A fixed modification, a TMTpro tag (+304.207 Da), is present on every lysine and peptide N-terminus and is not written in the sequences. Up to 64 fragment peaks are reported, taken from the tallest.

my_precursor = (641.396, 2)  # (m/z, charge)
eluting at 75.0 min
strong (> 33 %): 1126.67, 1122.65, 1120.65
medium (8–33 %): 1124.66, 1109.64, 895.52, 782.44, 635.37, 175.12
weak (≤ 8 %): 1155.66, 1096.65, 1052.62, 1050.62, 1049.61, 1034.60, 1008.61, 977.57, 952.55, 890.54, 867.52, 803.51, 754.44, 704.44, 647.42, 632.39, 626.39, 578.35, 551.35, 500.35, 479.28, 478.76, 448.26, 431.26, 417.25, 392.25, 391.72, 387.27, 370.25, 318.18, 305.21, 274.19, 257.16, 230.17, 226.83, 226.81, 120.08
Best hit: SSVGFLIVR (very high)
Chemical formula: C53[13C]7H101N13[15N]2O15
Monoisotopic mass: 1280.7777 Da
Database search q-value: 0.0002
Neutral mass: 1280.777 Da
Order not shown by the fragments: none
Fragment assignments: 175.12 (y1), 274.19 (y2), 387.27 (y3), 500.35 (y4), 647.42 (y5), 704.44 (y6), 803.51 (y7), 890.54 (y8), 392.25 (b1), 479.28 (b2), 578.35 (b3), 635.37 (b4), 782.44 (b5), 895.52 (b6), 1008.61 (b7), 257.16 (y2-NH3), 370.25 (y3-NH3), 754.44 (a5), 867.52 (a6), 632.39 (p-H2O²⁺), 318.18 (int GFL), 417.25 (int VGFL), 431.26 (int GFLI), 120.08 (immonium F), 305.21 (whole tag)

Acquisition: The protease here was trypsin. The data come from Orbitrap Fusion Lumos.